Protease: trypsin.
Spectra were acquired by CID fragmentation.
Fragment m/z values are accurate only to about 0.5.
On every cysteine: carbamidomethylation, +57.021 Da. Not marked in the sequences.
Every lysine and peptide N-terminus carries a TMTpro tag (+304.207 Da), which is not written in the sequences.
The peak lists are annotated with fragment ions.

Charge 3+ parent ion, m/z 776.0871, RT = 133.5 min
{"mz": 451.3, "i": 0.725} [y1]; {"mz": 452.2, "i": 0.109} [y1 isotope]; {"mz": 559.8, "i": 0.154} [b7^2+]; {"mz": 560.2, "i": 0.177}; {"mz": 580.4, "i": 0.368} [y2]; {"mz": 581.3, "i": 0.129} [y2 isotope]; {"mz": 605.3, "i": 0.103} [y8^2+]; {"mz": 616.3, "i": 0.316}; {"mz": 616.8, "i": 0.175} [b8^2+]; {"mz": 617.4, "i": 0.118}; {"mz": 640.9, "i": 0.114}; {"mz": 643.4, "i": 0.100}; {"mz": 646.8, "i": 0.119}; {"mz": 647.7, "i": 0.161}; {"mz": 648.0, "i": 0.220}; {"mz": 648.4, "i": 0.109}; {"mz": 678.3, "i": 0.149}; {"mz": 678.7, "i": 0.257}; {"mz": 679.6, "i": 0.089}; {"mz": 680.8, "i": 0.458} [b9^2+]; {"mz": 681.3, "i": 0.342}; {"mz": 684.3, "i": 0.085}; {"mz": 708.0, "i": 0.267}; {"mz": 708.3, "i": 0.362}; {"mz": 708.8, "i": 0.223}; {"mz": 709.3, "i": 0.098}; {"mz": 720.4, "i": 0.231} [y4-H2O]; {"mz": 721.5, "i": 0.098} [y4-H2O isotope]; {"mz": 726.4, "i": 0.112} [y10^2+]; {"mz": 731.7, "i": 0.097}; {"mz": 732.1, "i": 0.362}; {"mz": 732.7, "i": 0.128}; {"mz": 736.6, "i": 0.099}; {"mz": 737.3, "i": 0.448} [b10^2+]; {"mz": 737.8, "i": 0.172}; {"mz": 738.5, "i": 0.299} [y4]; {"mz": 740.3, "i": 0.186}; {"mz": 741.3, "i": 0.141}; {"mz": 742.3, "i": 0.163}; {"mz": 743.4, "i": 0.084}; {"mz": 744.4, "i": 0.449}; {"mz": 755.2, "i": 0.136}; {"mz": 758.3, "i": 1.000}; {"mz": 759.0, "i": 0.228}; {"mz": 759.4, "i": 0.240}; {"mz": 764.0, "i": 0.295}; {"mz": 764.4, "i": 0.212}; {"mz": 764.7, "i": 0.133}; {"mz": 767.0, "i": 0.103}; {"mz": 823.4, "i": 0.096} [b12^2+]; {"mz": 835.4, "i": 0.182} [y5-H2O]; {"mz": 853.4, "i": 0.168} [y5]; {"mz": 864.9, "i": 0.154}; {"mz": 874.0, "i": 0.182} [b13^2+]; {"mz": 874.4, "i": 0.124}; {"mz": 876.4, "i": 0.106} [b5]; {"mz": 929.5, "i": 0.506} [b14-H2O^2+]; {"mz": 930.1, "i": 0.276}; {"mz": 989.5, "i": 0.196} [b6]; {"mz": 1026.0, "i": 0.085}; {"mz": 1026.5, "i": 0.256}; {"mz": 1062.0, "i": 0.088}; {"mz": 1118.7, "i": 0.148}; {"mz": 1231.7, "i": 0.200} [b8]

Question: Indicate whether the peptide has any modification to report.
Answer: No modifications to list.

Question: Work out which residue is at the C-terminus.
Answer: Lysine, written K.

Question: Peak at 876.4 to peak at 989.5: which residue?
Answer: The difference is 113.1, which corresponds to leucine or isoleucine (L/I), residue mass 113.1.

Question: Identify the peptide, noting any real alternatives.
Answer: EAEELIEIEIDGTEK (99%)

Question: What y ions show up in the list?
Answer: y1, y2, y4, y5, y8 and y10.

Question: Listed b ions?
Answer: b5, b6, b7, b8, b9, b10, b12 and b13.

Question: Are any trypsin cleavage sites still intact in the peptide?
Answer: None.